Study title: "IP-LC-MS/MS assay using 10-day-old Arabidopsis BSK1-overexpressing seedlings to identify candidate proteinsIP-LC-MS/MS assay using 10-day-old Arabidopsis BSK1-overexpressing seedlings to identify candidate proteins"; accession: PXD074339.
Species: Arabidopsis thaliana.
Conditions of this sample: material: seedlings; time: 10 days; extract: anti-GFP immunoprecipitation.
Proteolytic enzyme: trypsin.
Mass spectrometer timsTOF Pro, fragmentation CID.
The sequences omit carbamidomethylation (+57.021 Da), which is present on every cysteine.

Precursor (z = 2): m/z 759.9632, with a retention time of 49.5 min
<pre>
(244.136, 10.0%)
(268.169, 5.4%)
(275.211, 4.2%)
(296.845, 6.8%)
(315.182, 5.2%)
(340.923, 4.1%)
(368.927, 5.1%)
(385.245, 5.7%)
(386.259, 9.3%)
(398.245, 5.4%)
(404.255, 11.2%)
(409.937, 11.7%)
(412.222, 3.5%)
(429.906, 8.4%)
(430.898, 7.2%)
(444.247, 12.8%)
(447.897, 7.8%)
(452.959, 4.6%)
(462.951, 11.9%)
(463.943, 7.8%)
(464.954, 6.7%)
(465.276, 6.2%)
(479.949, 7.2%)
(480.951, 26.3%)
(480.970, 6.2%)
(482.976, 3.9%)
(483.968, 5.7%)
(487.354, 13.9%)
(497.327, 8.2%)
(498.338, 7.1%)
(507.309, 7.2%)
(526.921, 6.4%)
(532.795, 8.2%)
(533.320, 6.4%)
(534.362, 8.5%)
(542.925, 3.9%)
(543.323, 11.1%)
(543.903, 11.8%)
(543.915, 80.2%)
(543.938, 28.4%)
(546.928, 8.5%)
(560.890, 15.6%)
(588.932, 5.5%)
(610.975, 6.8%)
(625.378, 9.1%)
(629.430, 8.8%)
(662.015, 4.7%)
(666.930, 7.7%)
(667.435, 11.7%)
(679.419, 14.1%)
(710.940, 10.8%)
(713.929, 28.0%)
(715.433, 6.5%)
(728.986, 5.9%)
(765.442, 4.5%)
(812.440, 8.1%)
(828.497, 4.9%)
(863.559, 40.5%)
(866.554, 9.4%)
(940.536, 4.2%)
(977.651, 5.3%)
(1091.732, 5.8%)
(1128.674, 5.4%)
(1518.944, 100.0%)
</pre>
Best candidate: VSGVSLLALFKEKK (prob. 90%)
Mods: none | Formula: C71H123N17O19 | Monoisotopic mass: 1517.9181 Da | Precursor error: -4.1 ppm | Explained intensity: 6% | Stretches of unproven order: V1-L6, L7-L9, F10-K11
Assigned peaks: 275.211: y2 | 404.255: y3 | 412.222: b5-H2O | 543.323: b6 | 679.419: y5